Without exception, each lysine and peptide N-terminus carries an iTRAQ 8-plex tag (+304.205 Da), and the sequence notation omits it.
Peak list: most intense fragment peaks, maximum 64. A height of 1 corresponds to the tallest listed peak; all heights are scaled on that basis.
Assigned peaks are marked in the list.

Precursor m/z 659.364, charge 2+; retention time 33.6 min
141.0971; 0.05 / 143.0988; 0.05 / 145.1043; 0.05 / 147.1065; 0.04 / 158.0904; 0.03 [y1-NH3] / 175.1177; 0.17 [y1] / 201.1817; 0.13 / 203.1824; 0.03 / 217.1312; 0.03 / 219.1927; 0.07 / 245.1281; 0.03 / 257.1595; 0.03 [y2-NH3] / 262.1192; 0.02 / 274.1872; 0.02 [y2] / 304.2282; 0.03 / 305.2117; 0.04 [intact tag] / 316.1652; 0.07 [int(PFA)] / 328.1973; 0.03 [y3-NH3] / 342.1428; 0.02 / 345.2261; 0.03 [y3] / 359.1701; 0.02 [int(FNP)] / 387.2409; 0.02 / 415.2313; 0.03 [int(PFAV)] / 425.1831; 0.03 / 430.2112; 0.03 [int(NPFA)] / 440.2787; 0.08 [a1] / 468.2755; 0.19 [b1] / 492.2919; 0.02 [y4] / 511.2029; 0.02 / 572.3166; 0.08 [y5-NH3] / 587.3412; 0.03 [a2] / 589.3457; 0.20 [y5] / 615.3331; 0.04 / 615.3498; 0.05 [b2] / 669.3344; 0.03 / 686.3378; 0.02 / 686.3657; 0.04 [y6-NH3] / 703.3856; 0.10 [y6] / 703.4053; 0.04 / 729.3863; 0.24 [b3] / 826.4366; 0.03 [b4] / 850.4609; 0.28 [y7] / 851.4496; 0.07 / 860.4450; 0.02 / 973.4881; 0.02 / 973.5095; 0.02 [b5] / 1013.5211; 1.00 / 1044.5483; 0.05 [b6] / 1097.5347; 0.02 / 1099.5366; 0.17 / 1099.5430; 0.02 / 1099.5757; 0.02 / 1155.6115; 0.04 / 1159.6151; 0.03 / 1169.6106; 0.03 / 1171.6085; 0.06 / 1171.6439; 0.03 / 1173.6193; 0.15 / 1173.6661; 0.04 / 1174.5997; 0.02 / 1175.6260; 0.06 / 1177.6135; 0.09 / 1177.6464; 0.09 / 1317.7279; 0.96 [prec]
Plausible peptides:
1) YFNPFAVR (confidence 0.99)
Modified residues: only the fixed ones
Monoisotopic mass: 1316.7184 Da
Backbone bonds with an ion: 7 of 7
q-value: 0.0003
Neutral mass: 1316.713 Da
Order not shown by the fragments: none

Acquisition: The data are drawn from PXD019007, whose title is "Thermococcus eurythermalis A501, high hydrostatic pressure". This sample is of Thermococcus eurythermalis origin. Experimental condition: strain: A501; material: cells; medium: Thermococcales rich medium; genome: CP008887-CP008888. Digestion of the proteins employed trypsin. MS/MS acquired on TripleTOF 5600.